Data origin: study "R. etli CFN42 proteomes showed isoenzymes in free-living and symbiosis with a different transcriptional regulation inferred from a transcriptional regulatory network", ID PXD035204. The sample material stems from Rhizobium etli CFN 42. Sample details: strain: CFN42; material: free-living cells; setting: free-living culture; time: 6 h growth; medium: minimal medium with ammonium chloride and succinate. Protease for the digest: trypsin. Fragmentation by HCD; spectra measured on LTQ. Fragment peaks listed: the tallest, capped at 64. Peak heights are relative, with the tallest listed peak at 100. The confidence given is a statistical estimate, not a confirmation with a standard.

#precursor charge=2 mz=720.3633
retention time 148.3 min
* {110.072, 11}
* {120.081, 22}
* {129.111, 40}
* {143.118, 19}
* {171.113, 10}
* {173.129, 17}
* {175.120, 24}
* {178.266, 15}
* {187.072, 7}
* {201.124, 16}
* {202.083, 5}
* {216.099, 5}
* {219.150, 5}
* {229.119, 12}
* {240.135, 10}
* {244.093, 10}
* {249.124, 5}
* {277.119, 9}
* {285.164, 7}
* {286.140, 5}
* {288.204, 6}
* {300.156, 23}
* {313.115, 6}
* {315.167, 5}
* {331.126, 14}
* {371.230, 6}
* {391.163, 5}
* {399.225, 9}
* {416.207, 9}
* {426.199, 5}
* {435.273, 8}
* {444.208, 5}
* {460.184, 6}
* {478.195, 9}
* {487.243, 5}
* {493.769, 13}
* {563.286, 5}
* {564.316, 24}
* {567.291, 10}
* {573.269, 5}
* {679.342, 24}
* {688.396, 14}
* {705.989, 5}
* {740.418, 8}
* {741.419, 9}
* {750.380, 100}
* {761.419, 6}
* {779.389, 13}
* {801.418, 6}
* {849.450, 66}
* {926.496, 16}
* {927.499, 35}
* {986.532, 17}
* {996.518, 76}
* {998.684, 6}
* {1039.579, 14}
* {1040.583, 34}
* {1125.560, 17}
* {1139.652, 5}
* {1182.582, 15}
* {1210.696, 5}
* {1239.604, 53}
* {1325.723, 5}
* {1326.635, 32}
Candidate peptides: {"LSGGEFVADEFLR": "almost certain"}
Mods: none | Theoretical neutral mass: 1438.7092 Da | Mass error: +1.9 ppm | Intensity explained: 62% | Bond coverage: 12 of 12 | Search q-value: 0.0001 | Taxon: Rhizobium etli | Residues whose order the peaks leave open: none
Fragment ions:
* {110.072, 11} <unknown>
* {120.081, 22} <imm(F)>
* {129.111, 40} <unknown>
* {143.118, 19} <internal VA-CO>
* {171.113, 10} <internal VA>
* {173.129, 17} <a2>
* {175.120, 24} <y1>
* {178.266, 15} <unknown>
* {187.072, 7} <internal GE>
* {201.124, 16} <b2>
* {202.083, 5} <internal SGG>
* {216.099, 5} <unknown>
* {219.150, 5} <unknown>
* {229.119, 12} <unknown>
* {240.135, 10} <b3-H2O>
* {244.093, 10} <internal GGE>
* {249.124, 5} <internal EF-CO>
* {277.119, 9} <internal EF>
* {285.164, 7} <unknown>
* {286.140, 5} <internal VAD>
* {288.204, 6} <y2>
* {300.156, 23} <unknown>
* {313.115, 6} <unknown>
* {315.167, 5} <b4>
* {331.126, 14} <internal SGGE>
* {371.230, 6} <unknown>
* {391.163, 5} <internal GGEF>
* {399.225, 9} <unknown>
* {416.207, 9} <unknown>
* {426.199, 5} <b5-H2O>
* {435.273, 8} <y3>
* {444.208, 5} <b5>
* {460.184, 6} <unknown>
* {478.195, 9} <unknown>
* {487.243, 5} <unknown>
* {493.769, 13} <unknown>
* {563.286, 5} <y9++>
* {564.316, 24} <y4>
* {567.291, 10} <unknown>
* {573.269, 5} <b6-H2O>
* {679.342, 24} <y5>
* {688.396, 14} <unknown>
* {705.989, 5} <unknown>
* {740.418, 8} <unknown>
* {741.419, 9} <unknown>
* {750.380, 100} <y6>
* {761.419, 6} <unknown>
* {779.389, 13} <unknown>
* {801.418, 6} <unknown>
* {849.450, 66} <y7>
* {926.496, 16} <unknown>
* {927.499, 35} <unknown>
* {986.532, 17} <unknown>
* {996.518, 76} <y8>
* {998.684, 6} <unknown>
* {1039.579, 14} <unknown>
* {1040.583, 34} <unknown>
* {1125.560, 17} <y9>
* {1139.652, 5} <unknown>
* {1182.582, 15} <y10>
* {1210.696, 5} <unknown>
* {1239.604, 53} <y11>
* {1325.723, 5} <unknown>
* {1326.635, 32} <y12>